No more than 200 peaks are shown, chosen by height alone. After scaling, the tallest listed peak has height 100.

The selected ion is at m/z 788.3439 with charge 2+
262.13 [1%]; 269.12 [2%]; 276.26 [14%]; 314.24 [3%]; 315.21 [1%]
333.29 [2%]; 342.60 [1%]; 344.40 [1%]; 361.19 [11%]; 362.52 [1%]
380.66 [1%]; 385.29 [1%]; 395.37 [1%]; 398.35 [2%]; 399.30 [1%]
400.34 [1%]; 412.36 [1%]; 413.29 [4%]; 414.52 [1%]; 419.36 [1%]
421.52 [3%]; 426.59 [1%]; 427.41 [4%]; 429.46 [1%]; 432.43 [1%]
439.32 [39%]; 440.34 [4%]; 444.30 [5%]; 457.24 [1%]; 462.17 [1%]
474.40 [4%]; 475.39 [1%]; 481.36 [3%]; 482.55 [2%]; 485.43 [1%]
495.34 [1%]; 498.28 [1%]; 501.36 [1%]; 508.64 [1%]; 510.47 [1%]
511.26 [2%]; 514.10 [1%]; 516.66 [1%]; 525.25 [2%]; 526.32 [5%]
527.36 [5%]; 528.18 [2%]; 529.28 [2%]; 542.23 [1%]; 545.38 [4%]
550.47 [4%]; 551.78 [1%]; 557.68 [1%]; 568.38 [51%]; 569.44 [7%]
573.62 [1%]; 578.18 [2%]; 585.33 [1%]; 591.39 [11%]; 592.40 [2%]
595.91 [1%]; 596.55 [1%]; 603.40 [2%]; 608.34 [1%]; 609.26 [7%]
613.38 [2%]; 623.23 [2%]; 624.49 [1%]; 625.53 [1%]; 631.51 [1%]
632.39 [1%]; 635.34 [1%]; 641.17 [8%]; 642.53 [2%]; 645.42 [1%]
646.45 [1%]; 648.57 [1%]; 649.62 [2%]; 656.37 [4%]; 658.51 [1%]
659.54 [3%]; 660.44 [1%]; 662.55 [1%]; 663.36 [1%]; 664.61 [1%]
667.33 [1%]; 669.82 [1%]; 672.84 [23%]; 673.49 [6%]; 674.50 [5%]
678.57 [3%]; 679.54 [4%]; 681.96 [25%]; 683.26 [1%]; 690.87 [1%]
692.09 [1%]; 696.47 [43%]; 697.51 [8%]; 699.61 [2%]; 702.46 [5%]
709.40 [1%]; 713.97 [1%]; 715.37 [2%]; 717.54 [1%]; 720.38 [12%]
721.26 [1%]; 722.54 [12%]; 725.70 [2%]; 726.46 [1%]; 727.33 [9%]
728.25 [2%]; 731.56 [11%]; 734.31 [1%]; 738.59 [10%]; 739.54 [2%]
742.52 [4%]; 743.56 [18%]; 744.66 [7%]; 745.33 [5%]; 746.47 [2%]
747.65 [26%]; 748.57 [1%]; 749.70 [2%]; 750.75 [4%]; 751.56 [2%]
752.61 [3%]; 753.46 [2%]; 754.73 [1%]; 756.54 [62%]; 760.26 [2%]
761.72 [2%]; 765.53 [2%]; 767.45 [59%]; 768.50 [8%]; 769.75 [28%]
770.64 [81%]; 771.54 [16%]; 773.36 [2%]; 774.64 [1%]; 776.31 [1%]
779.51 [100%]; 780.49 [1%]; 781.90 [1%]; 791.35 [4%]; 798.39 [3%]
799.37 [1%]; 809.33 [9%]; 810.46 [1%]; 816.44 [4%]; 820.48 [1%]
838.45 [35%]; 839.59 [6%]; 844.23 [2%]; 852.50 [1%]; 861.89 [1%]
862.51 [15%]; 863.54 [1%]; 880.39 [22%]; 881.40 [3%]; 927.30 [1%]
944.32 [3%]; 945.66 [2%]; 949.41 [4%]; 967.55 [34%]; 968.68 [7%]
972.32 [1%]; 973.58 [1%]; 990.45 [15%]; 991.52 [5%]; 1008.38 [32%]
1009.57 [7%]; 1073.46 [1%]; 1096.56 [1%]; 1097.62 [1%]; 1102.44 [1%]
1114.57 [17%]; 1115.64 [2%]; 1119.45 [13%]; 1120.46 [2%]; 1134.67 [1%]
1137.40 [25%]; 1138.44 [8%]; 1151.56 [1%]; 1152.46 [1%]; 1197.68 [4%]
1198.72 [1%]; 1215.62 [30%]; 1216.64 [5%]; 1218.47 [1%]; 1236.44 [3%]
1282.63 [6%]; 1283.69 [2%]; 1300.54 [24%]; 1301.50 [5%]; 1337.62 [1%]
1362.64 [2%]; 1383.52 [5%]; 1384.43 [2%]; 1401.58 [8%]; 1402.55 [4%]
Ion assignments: 276.26 -> y2 +TR, 439.32 -> y3 +Y, 568.38 -> y4 +E, 696.47 -> y5 +Q, 767.45 -> y6 +A, 838.45 -> y7 +A, 967.55 -> y8 +E, 1114.57 -> y9 +M[+15.9949], 1215.62 -> y10 +T, 1362.64 -> y11 +M[+15.9949], 681.96 -> y11^2+, 731.56 -> y12^2+ +V, 361.19 -> b4, 609.26 -> b6 +TM[+15.9949], 809.33 -> b8 +EA, 880.39 -> b9 +A, 1008.38 -> b10 +Q, 1137.40 -> b11 +E, 1300.54 -> b12 +Y, 1401.58 -> b13 +T, 1197.68 -> y10-18, 672.84 -> y11-18^2+, 722.54 -> y12-18^2+, 444.30 -> b5-18, 591.39 -> b6-18, 720.38 -> b7-18, 791.35 -> b8-18, 862.51 -> b9-18, 990.45 -> b10-18, 1119.45 -> b11-18, 1282.63 -> b12-18, 779.51 -> parent-18^2+, 440.34 -> y3 iso1, 569.44 -> y4 iso1, 592.40 -> b6-18 iso1, 697.51 -> y5 iso1, 721.26 -> b7-18 iso1, 768.50 -> y6 iso1, 810.46 -> b8 iso1, 839.59 -> y7 iso1, 863.54 -> b9-18 iso1, 881.40 -> b9 iso1, 968.68 -> y8 iso1, 1009.57 -> b10 iso1, 1115.64 -> y9 iso1, 1138.44 -> b11 iso1, 1198.72 -> y10-18 iso1, 1216.64 -> y10 iso1, 1301.50 -> b12 iso1, 1402.55 -> b13 iso1
Candidates:
  GGVM[+15.9949]TM[+15.9949]EAAQEYTR | confident, 99%
Modified residues: oxidation on M4 and oxidation on M6
Share of listed intensity explained: 61%
Cleavages seen: 12 of 13
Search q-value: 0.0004
Taxon: Bacteroides thetaiotaomicron
Measured neutral mass: 1574.673 Da

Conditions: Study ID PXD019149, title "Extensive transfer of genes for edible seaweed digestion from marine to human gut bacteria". The biological source of the sample is Bacteroides thetaiotaomicron. Bacteroides thetaiotaomicron strain 3731 was grown on seaweed-derived carrageenan or galactose as the sole carbon source, in triplicate. Soluble, secreted and membrane proteomes were enriched and analysed by LC-MS/MS to find proteins used in seaweed polysaccharide degradation. Sample details: strain: 3731. The enzyme used for digestion was trypsin. The fragmentation method was CID, and the measurements were made on LTQ Orbitrap Classic. Expect fragment mass errors of up to 0.5 m/z.